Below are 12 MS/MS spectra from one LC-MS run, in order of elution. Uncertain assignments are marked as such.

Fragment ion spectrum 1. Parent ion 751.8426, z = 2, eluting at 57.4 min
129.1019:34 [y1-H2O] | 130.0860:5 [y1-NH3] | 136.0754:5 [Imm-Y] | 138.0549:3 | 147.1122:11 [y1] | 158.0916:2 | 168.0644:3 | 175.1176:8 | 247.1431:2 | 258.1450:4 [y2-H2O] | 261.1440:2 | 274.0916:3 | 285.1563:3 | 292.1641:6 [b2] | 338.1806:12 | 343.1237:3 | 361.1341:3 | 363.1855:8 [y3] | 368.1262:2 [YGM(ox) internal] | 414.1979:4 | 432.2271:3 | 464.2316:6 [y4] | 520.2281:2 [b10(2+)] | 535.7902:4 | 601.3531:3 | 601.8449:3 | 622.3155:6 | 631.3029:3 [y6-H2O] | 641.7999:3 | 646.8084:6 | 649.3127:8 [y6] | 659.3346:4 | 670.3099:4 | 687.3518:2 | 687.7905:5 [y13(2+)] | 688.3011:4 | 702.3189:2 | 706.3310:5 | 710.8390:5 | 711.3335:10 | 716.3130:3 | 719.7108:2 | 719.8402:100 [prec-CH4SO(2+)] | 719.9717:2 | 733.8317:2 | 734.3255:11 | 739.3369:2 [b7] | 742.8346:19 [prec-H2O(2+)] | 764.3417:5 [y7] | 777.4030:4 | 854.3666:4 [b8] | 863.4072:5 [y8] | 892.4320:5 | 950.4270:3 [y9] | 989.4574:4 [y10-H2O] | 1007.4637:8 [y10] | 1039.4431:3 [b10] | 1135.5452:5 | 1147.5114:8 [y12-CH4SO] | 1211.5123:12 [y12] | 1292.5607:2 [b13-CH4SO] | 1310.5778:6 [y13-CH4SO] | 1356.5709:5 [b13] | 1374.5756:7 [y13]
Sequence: KYGM(ox)GSVDNATSEK (prob. 0.99)
Intensity explained: 67%

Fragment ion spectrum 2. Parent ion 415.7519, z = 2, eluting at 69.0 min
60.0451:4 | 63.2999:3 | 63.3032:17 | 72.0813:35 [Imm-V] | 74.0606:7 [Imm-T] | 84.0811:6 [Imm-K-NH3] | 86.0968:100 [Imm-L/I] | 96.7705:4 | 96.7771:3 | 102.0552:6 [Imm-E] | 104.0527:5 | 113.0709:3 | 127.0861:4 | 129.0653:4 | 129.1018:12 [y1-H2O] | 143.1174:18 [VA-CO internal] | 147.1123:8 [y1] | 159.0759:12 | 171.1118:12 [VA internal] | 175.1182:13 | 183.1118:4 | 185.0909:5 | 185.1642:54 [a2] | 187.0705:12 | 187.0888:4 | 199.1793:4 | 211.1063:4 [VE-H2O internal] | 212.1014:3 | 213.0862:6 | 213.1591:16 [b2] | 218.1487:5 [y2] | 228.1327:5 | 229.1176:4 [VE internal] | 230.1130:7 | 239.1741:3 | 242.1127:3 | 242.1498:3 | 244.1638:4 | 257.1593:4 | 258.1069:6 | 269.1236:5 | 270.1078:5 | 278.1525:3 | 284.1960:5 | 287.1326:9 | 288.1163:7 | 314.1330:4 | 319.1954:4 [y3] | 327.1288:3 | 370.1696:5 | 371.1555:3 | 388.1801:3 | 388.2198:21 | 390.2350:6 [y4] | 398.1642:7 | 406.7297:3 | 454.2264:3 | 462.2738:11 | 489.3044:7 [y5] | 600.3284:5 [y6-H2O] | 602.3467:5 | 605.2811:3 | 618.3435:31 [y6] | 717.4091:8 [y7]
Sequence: LVEVATAK (prob. 0.99)
Intensity explained: 58%

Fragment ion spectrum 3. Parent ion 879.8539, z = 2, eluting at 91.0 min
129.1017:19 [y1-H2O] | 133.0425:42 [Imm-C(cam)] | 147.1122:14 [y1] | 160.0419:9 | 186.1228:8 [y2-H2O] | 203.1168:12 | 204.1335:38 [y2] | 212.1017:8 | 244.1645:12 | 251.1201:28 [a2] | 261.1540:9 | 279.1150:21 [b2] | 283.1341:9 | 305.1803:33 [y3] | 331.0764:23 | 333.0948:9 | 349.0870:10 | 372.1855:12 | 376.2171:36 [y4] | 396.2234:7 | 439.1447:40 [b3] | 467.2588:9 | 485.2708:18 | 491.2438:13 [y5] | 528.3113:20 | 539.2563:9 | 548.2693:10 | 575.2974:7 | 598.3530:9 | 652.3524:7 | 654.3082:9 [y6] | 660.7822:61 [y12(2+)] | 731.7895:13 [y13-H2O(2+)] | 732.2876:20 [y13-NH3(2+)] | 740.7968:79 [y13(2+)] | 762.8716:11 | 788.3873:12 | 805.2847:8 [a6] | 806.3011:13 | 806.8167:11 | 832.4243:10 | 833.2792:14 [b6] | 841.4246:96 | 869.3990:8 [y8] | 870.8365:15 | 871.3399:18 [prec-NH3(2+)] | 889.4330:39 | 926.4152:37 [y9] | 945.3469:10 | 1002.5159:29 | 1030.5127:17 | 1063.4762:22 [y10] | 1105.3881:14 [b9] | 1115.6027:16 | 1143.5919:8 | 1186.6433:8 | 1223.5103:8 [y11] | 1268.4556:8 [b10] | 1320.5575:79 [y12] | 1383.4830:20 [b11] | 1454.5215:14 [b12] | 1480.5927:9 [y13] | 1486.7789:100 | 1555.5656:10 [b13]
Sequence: FMC(cam)PC(cam)HGSQYDATGK (prob. 0.99)
Intensity explained: 55%

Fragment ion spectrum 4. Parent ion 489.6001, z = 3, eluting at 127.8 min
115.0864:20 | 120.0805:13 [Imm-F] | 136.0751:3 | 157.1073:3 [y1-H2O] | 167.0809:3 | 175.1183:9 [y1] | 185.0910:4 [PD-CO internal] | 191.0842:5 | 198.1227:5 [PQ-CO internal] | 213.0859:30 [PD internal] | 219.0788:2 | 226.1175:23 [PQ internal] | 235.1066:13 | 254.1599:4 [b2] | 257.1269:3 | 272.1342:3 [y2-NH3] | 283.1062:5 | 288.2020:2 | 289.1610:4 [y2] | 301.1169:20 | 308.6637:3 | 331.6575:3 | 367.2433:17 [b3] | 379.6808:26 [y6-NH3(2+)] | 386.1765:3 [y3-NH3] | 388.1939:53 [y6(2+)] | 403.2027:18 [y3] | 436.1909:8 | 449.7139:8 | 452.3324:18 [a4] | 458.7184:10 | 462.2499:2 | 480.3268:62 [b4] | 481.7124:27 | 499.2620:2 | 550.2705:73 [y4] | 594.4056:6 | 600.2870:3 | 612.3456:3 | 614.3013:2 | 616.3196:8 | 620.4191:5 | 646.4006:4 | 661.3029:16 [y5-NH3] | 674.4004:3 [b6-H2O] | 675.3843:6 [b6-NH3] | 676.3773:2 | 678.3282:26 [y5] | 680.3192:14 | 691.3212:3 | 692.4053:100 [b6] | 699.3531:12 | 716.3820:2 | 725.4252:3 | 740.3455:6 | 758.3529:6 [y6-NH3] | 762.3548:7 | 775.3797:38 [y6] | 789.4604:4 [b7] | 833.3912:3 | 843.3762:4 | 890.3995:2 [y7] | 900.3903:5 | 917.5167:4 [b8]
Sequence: RPILPDPQFNNR (prob. 0.99)
Intensity explained: 71%

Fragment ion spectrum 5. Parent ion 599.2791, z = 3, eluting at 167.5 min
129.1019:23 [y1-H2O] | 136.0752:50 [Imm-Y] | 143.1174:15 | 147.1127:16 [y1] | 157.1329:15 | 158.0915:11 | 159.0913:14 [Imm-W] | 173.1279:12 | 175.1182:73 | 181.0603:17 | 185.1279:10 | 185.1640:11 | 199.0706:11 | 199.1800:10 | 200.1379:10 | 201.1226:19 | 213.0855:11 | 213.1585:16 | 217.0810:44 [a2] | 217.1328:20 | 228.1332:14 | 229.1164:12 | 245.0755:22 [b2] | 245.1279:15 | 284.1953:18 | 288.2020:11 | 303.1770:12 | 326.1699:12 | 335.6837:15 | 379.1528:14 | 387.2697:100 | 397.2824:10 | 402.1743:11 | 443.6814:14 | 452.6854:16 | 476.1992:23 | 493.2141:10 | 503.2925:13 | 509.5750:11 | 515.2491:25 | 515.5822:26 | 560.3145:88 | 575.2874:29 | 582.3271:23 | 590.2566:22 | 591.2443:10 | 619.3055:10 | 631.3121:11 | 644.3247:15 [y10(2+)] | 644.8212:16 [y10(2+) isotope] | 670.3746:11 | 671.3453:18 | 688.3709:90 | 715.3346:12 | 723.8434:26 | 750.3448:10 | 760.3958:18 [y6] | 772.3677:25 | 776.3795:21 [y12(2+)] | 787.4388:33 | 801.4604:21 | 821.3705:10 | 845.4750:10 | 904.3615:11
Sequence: DEYTHLNYGQEWLK (prob. 0.90)
Intensity explained: 18%

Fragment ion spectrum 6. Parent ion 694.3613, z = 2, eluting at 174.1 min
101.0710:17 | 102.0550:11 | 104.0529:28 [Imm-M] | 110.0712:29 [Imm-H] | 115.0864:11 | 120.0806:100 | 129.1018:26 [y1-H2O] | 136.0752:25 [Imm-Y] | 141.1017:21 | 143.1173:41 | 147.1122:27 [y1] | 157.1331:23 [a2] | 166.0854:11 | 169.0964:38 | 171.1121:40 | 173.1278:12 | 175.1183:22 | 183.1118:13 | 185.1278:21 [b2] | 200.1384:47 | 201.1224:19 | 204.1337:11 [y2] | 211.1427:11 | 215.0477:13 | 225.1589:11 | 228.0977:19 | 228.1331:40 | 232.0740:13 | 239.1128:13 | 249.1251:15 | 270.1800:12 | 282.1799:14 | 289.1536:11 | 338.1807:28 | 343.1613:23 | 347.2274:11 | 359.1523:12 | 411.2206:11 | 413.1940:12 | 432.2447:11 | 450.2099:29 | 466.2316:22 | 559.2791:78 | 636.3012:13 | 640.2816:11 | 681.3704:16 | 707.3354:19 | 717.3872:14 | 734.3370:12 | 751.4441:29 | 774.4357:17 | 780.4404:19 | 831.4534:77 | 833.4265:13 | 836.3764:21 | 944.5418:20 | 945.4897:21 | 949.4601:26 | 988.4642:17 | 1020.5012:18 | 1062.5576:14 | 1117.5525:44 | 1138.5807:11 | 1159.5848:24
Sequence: ALLAYMWTHPGK (prob. 0.45); else none of these (prob. 0.55)

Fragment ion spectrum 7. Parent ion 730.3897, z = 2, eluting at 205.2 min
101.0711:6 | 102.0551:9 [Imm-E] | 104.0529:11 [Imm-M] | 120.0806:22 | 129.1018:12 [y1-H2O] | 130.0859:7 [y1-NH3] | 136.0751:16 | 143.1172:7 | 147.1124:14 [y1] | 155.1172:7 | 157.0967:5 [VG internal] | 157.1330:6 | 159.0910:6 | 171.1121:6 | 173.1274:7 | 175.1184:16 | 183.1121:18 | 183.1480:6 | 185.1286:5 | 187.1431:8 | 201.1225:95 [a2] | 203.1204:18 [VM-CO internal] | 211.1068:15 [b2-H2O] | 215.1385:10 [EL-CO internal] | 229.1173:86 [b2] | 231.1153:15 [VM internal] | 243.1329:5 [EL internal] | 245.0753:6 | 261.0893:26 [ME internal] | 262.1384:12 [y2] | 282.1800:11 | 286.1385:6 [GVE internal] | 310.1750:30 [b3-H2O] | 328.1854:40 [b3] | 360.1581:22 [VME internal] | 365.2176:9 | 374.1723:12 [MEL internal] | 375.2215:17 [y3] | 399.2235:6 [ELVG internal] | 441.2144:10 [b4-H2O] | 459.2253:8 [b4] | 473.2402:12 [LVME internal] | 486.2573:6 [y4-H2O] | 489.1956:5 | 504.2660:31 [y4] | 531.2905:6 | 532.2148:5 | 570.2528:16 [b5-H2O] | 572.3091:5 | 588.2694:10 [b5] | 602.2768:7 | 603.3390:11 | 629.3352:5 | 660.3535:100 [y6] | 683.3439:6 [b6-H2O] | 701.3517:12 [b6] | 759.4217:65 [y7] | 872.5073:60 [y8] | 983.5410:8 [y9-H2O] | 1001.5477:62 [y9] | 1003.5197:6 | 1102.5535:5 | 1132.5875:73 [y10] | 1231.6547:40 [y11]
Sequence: DLVMELVGVELDK (prob. 0.99)
Intensity explained: 82%

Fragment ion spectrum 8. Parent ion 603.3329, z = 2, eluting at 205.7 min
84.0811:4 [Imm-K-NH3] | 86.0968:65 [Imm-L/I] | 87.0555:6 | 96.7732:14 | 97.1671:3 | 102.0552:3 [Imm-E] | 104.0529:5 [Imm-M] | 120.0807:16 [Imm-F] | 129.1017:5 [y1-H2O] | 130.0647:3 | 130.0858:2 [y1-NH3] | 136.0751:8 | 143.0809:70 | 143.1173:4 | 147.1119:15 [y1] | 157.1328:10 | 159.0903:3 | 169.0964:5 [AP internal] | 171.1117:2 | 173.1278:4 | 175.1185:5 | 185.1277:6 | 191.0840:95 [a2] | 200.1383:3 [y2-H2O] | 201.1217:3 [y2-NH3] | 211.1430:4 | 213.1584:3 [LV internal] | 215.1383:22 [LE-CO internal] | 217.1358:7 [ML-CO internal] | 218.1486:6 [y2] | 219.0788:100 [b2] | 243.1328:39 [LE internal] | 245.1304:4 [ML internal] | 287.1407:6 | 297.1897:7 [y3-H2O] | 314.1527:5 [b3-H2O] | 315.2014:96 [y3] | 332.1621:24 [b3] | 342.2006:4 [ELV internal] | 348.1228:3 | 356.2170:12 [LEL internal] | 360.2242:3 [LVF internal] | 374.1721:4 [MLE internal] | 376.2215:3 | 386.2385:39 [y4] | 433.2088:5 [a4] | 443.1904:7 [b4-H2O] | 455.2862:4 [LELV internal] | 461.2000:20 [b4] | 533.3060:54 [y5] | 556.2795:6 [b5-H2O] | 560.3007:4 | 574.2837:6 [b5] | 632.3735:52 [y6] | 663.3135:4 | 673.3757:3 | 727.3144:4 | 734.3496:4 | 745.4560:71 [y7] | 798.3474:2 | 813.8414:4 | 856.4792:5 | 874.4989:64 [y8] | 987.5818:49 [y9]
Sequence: SMLELVFAPAK (prob. 0.99)
Intensity explained: 84%

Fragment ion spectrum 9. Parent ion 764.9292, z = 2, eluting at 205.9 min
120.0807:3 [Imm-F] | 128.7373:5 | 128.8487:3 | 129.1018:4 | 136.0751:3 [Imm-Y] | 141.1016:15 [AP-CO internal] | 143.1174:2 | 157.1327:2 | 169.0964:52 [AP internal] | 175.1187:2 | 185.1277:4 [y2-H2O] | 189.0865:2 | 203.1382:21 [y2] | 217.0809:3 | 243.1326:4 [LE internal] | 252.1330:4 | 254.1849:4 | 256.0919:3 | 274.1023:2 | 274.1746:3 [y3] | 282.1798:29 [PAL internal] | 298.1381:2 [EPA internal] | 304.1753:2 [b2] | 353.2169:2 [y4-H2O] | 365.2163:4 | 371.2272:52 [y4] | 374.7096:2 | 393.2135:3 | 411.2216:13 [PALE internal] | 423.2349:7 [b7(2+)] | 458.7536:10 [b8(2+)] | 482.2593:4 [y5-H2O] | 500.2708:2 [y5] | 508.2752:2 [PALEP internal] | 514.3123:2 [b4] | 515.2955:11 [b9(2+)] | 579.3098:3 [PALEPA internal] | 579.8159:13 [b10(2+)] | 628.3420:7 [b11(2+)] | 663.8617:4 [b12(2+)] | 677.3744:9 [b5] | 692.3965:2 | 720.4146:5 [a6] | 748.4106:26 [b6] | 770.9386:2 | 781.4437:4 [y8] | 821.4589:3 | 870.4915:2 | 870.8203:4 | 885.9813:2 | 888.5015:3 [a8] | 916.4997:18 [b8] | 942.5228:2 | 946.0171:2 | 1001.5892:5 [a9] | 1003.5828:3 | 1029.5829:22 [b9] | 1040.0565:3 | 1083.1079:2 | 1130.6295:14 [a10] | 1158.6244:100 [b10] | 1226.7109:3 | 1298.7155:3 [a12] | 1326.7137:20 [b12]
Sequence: RFPLYAPALEPALA (prob. 0.99)
Intensity explained: 87%

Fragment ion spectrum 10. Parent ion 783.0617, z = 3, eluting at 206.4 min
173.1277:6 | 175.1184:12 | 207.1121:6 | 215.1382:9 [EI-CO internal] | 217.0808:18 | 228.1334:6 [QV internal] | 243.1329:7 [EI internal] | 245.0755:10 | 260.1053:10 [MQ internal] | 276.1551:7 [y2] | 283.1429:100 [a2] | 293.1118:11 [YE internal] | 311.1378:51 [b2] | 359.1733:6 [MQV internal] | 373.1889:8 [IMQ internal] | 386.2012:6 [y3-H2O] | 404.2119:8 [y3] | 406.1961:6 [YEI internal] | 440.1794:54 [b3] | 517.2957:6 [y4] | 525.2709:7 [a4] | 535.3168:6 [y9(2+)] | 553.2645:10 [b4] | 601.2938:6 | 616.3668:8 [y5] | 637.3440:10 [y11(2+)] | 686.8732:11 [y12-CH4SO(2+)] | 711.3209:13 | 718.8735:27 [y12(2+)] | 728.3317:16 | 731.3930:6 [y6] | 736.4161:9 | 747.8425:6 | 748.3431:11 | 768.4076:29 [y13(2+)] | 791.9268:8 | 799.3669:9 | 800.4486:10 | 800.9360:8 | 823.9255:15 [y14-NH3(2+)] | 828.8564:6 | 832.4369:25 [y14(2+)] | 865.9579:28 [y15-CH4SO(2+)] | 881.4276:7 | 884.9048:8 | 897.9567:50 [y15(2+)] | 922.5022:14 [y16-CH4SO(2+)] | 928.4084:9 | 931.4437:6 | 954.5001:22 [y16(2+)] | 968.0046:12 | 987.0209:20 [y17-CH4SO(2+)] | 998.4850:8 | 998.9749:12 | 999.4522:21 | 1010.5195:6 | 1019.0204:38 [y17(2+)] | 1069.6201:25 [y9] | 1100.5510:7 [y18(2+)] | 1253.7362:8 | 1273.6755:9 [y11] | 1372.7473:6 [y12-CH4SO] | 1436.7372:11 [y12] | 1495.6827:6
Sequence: FYEIMQVYGM(ox)PLKDVIQEK (prob. 0.99)
Intensity explained: 73%

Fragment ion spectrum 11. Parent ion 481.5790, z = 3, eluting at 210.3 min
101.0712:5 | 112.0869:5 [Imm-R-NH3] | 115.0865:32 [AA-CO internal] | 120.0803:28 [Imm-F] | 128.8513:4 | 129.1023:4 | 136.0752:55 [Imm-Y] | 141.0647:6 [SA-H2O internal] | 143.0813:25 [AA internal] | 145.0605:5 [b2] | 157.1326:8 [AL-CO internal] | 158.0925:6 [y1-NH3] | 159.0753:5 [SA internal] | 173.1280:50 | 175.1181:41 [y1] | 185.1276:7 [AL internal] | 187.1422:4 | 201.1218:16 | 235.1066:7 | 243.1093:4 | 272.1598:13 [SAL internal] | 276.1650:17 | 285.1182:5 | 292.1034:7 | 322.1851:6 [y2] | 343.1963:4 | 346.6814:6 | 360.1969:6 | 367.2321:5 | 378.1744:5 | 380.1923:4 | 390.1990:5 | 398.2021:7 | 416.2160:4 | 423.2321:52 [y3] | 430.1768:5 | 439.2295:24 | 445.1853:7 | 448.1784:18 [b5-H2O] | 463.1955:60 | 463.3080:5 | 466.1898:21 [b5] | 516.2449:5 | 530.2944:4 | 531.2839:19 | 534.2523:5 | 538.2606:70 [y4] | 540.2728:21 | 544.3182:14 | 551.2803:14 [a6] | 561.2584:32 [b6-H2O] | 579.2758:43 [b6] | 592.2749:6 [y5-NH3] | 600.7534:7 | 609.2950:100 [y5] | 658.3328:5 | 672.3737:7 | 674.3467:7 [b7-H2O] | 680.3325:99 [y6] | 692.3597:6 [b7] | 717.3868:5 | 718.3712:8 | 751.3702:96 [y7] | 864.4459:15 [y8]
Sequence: SGYSALIAAADTFR (prob. 0.99)
Intensity explained: 69%

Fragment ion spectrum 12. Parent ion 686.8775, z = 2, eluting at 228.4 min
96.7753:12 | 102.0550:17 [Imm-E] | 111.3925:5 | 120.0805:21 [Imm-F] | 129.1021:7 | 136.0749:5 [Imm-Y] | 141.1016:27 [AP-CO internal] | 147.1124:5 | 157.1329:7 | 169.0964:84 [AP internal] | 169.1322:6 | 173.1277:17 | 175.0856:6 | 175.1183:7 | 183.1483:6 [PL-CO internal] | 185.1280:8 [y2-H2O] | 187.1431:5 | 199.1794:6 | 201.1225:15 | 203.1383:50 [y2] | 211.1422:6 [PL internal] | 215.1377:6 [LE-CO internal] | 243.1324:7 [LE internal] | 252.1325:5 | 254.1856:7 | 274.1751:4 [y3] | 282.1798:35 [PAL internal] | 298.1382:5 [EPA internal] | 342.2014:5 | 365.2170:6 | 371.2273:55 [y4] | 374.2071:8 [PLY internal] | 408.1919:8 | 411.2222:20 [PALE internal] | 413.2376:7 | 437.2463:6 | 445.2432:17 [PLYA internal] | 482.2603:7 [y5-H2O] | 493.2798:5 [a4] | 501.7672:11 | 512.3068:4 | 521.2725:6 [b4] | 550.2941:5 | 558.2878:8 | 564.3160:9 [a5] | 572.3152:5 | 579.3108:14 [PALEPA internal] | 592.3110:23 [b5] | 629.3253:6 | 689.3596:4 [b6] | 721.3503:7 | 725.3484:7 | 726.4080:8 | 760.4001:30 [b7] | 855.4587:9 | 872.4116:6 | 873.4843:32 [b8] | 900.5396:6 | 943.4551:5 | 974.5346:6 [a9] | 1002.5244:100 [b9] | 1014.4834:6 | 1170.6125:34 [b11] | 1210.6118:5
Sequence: FPLYAPALEPALA (prob. 0.98)
Intensity explained: 73%

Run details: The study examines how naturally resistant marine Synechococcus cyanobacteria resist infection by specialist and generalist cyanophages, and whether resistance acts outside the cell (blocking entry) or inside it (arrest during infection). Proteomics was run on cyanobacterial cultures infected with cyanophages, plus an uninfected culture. The sample was digested using trypsin. For these measurements the instrument was Q Exactive and fragmentation was done by HCD.